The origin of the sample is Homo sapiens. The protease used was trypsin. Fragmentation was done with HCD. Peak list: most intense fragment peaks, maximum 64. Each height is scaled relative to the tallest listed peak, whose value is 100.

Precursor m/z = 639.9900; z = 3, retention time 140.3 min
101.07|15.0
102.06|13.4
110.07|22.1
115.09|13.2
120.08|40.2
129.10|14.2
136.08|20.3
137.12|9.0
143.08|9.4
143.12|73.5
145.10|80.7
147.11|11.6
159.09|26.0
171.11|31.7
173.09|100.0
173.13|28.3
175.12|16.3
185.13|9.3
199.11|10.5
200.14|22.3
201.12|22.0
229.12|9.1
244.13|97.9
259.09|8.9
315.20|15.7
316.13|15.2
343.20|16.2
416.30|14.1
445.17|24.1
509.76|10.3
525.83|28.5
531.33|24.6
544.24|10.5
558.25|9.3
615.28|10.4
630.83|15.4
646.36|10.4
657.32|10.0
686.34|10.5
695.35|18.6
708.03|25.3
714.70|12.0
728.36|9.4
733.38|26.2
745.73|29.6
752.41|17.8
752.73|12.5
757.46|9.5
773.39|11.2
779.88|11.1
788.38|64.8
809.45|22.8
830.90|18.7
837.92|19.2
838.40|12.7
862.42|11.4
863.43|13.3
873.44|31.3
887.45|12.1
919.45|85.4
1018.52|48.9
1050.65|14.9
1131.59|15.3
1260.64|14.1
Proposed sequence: TAAVWEEIVGESN(+0.98)DKLR
Conf.: 99%
Mods: deamidation on N13; Molecular formula: C83H132N22O30; Precursor mass error: +0.1 ppm; Bonds covered: 14 of 16; Species: Homo sapiens; Residues the ladder does not order: T1-A2, K15-L16
Peak labels: 173.09 = b2, 244.13 = b3, 919.45 = y8, 145.10 = a2, 143.12 = AV-28 internal, 788.38 = y13^2, 1018.52 = y9, 171.11 = AV internal, 873.44 = y15^2, 733.38 = y6, 159.09 = imm(W), 531.33 = y4, 445.17 = WEE internal, 200.14 = y3-17^2, 837.92 = y14^2, 695.35 = y12^2, 175.12 = y1, 343.20 = b4, 315.20 = a4, 630.83 = y11^2, 1131.59 = y10, 416.30 = y3, 1260.64 = y11, 102.06 = imm(E), 115.09 = AA-28 internal, 862.42 = y7, 779.88 = y13-17^2, 544.24 = VWEE internal, 686.34 = y12-18^2, 646.36 = y5, 509.76 = y9^2, 143.08 = AA internal, 259.09 = EE internal